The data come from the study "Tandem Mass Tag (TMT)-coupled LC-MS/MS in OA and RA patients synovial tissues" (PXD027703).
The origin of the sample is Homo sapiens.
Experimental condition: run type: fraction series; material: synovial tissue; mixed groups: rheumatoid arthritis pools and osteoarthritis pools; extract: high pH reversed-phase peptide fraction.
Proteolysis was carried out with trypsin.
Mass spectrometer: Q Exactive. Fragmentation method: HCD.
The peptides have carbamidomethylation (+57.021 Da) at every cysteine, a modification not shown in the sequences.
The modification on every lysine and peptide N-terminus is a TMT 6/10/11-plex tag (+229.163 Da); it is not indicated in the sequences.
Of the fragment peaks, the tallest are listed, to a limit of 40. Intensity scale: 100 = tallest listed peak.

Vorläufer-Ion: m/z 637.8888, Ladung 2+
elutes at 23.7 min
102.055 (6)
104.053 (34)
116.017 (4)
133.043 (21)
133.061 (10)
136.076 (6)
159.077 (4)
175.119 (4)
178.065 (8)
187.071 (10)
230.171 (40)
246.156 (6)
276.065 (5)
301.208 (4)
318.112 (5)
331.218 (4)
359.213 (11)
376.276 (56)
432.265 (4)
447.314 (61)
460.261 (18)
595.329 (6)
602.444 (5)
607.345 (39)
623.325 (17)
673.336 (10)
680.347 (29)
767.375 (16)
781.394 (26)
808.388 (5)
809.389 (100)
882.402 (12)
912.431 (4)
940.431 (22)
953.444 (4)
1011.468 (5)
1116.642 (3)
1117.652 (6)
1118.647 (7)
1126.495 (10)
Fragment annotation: 376.276 y1 +K, 602.444 y3 +IL, 301.208 b1 +A, 673.336 b4 +QED, 102.055 imm. E, 230.171 whole tag
Matches: {"AQEDILK": "90%"}
Modifications: only the fixed ones | Precursor error: -1.3 ppm | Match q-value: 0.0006 | Species: Homo sapiens | Order not shown by the fragments: Q2-D4